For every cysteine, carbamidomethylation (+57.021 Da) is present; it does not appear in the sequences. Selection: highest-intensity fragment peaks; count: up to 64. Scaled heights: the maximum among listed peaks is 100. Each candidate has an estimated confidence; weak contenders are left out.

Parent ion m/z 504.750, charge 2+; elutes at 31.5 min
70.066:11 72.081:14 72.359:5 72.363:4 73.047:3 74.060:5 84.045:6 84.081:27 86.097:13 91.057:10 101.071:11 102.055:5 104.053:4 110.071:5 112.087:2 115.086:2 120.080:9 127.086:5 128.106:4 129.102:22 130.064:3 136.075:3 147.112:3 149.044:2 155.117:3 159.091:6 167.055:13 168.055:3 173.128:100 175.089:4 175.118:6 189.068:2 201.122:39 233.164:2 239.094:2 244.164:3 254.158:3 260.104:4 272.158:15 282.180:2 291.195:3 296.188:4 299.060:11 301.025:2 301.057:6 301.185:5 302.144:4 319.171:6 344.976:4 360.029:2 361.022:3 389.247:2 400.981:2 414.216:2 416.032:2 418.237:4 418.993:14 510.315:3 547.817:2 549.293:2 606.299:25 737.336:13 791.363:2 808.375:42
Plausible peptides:
1) TVAMGMVGSR: 0.99
Formula: C40H73N13O13S2; Monoisotopic mass: 1007.4892 Da; Matched intensity: 52%; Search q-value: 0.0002; Protein match: ATP phosphoribosyltransferase regulatory subunit (hisZ, A0A0K2GGU9)
Assignments: 72.081 (V immonium); 74.060 (a1); 104.053 (M immonium); 112.087 (R-NH3 immonium); 173.128 (a2); 175.118 (y1); 189.068 (int. MG); 201.122 (b2); 244.164 (a3); 260.104 (int. AMG); 272.158 (b3); 302.144 (y3-NH3); 319.171 (y3); 418.237 (y4); 606.299 (y6); 737.336 (y7); 808.375 (y8)

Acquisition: Organism of origin: Nitrospira moscoviensis. Conditions of this sample: run type: fraction series; strain: M-1; genome: NZ_CP011801.1; material: cells; medium: NOB mineral salts medium with nitrite; setting: membrane bioreactor, steady state; extract: soluble protein fraction, high pH reversed-phase fractionated; fraction: high pH fraction 5. Cleavage enzyme: trypsin. Spectra were acquired on Q Exactive.